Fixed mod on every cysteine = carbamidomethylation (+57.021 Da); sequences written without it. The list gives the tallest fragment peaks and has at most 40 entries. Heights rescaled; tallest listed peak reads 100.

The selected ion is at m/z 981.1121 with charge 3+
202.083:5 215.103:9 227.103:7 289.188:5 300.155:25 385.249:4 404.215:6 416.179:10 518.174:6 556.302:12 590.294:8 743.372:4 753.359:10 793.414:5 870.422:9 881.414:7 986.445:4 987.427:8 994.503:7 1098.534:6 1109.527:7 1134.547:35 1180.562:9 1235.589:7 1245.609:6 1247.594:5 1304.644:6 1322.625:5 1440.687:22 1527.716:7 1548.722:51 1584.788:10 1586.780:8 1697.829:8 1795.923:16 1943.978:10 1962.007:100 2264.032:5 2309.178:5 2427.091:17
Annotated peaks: 289.19: y3 +AAK; 404.22: y4 +D; 590.29: y5 +W; 753.36: y6 +Y; 881.41: y7 +Q; 994.50: y8 +L; 1109.53: y9 +D; 1180.56: y10 +A; 1440.69: y12 +PY; 1527.72: y13 +S; 1697.83: y15 +GL; 2264.03: y20; 2427.09: y21 +Y; 215.10: b2 +VD; 416.18: b4 +SN; 300.16: internal ADL
Match: VDSNVYNEGEHGLSPYADLQYWDAAK (0.99)
Modifications: none
Error: -2.0 ppm
Share of listed intensity explained: 33%
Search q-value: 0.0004
Taxon: Streptomyces rimosus

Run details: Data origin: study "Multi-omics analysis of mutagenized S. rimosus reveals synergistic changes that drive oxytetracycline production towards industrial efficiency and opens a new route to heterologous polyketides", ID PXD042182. The biological source of the sample is Streptomyces rimosus subsp. rimosus. Sample conditions: material: cells. The protease used was trypsin. The experiment used Q Exactive HF as its mass spectrometer. Processing: isotope clusters collapsed and converted to charge 1; other peaks left as measured.